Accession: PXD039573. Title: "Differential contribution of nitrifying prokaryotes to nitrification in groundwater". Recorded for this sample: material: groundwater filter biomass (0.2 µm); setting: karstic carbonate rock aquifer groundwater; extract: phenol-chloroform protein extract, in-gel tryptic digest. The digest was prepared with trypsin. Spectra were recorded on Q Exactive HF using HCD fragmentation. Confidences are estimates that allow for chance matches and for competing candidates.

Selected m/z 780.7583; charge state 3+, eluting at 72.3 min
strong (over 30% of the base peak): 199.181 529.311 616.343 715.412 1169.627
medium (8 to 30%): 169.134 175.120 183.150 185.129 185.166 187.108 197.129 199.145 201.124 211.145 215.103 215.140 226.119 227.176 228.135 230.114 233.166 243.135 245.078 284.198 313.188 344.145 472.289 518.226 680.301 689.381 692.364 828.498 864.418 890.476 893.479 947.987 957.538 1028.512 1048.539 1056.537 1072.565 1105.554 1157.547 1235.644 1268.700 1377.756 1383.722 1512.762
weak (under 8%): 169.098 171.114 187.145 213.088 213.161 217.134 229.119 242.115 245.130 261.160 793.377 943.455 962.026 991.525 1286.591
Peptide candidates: {"IIEGLTHEYIVDELVSGPVTR": 0.99}
Theoretical neutral mass: 2339.2373 Da
Matched intensity: 67%
Order taken from the database: E3-E8, P18-T20
Explained peaks:
* 175.120 = y(1)
* 472.289 = y(4)
* 529.311 = y(5)
* 616.343 = y(6)
* 715.412 = y(7)
* 828.498 = y(8)
* 957.538 = y(9)
* 1072.565 = y(10)
* 227.176 = b(2)
* 893.479 = b(8)
* 1056.537 = b(9)
* 1169.627 = b(10)
* 1268.700 = b(11)
* 1383.722 = b(12)
* 692.364 = b(12)(2+)
* 1512.762 = b(13)
* 228.135 = y(4)-17(2+)
* 1048.539 = y(19)-18(2+)
* 199.181 = a(2)
* 169.098 = int. VS-18
* 169.134 = int. PV-28
* 171.114 = int. GL
* 185.166 = int. IV-28
* 187.108 = int. VS
* 187.145 = int. LT-28
* 197.129 = int. PV
* 201.124 = int. VT
* 213.161 = int. IV
* 215.103 = int. VD
* 215.140 = int. LT
* 242.115 = int. SGP
* 243.135 = int. IE
* 245.078 = int. DE
* 344.145 = int. VDE